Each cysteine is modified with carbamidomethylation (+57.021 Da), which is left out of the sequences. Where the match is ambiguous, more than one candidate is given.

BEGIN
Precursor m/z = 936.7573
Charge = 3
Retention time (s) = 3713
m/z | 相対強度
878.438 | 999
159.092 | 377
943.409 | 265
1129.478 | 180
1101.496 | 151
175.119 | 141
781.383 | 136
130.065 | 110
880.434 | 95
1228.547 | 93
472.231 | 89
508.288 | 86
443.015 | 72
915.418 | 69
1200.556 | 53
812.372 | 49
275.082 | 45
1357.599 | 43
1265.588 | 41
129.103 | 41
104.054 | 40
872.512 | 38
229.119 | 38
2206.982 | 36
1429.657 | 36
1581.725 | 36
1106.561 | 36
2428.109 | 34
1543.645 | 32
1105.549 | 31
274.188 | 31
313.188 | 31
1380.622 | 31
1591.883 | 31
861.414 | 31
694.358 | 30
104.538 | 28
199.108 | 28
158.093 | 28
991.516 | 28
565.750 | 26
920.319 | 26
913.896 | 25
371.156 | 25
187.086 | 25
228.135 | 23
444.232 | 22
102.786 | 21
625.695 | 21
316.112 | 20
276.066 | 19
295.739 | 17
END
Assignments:
878.438,y8
159.092,Imm-W
943.409,b8
1129.478,b9
1101.496,a9
175.119,y1
781.383,y7
1228.547,b10
472.231,b3
508.288,y4
915.418,a8
1200.556,a10
812.372,b7
275.082,internal-CN
1357.599,b11
1265.588,y11
104.054,Imm-M
229.119,internal-VE
1106.561,y10 iso1
1543.645,b13
1105.549,y10
274.188,y2
1380.622,y12
861.414,y8-17
694.358,y6
158.093,y1-17
991.516,y9
371.156,internal-PSGE
228.135,internal-NL
444.232,a3
316.112,internal-EAD
276.066,internal-DC
Putative IDs: {"RWEPEGGMWVEADCNLPSGESFVR": "almost certain"}
Modified residues: only the fixed ones; Calculated mass: 2807.2432 Da; Error: +2.5 ppm; Explained intensity: 81%; Bond coverage: 16 of 23

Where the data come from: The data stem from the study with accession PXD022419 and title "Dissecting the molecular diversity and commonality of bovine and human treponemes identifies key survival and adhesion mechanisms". Conditions of this sample: material: cell pellet. The digest was prepared with trypsin. Instrument = Q Exactive.